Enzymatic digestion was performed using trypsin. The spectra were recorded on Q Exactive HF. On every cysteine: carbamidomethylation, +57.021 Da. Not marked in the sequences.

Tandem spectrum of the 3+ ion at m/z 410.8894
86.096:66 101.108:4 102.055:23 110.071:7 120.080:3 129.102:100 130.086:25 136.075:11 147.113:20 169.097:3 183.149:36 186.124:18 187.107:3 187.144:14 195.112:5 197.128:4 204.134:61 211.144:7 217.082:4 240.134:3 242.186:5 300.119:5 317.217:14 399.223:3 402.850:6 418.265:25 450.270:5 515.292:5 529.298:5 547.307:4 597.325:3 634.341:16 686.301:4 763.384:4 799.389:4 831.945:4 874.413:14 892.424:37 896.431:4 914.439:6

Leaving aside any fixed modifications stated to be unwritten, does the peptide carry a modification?
No, there is none to report.

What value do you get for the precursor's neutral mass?
By the relation M = (m/z − 1.00728) × 3, M is 1229.646 Da.

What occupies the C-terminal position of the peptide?
K = lysine.

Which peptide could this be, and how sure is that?
PIKEESETIGK, probability 0.99

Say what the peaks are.
86.096  immonium L/I
101.108  immonium K
102.055  immonium E
129.102  y(1)-H2O
130.086  y(1)-NH3
147.113  y(1)
183.149  a(2)
186.124  y(2)-H2O
187.107  y(2)-NH3
204.134  y(2)
211.144  b(2)
217.082  int ES
242.186  int IK
317.217  y(3)
418.265  y(4)
450.270  b(4)-H2O
529.298  y(5)-H2O
547.307  y(5)
597.325  b(5)
634.341  y(6)
763.384  y(7)
874.413  y(8)-H2O
892.424  y(8)
896.431  b(8)-H2O
914.439  b(8)

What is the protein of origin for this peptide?
Erythrocyte membrane protein, putative (A0A5K4F7L8), residues 692 to 702.

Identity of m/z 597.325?
m/z 597.325 is due to b(5), that is, the first 5 residues (PIKEE), charge 1+.

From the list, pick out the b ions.
b2, b5 and b8.